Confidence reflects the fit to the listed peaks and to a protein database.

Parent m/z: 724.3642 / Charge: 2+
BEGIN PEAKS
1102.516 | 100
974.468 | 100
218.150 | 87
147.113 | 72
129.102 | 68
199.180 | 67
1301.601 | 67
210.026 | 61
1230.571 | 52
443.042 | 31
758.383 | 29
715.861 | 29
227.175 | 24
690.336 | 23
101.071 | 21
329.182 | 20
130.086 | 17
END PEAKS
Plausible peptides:
#1 IIMREDSEQQAK [0.99]
Modifications: none; Calculated mass: 1446.7137 Da; Mass error: +0.1 ppm; Cleavages seen: 6 of 11; Protein match: serine O-acetyltransferase (cysE, Q9HXI6); Position in protein: 167-178; Organism: Pseudomonas aeruginosa; Measured neutral mass: 1446.714 Da
Fragment annotation:
y1	147.113
y2	218.150
y6	690.336
b2	227.175
b6	758.383
b8	974.468
b9	1102.516
b10	1230.571
b11	1301.601
y1-H2O	129.102
y1-NH3	130.086
y3-NH3	329.182
a2	199.180
parent-NH3^2+	715.861
Q immonium	101.071

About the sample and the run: Taxon: Pseudomonas aeruginosa PAO1. Sample conditions: strain: PAO1; material: cell lysate; medium: iron-starvation medium. Protease for the digest: trypsin. The measurements were made on Q Exactive.